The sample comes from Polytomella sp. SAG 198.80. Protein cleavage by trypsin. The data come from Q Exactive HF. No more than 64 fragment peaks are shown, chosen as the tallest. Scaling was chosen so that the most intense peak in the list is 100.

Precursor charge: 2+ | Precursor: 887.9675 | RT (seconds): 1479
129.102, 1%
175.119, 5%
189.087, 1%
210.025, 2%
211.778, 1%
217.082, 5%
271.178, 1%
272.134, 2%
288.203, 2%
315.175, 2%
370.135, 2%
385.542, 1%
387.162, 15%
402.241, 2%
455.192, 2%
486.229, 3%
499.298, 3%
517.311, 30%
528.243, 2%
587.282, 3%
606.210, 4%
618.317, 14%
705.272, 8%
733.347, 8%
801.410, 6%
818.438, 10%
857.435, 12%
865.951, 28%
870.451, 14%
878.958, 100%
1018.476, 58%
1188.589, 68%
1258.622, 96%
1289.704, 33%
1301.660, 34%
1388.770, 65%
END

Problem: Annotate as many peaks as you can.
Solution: y1 = 175.12, y2-NH3 = 271.18, b2 = 272.13, y2 = 288.20, b3-NH3 = 370.14, b3 = 387.16, b4 = 486.23, y4-H2O = 499.30, y4 = 517.31, b5 = 587.28, y7-NH3 = 801.41, y7 = 818.44, parent-H2O++ = 878.96, b12 = 1258.62, y12 = 1289.70, y13 = 1388.77

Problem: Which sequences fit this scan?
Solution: RDDVTASLVVSDQTLR - 99%

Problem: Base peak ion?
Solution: m/z 878.958 is due to parent-H2O++, that is, the whole peptide after loss of water.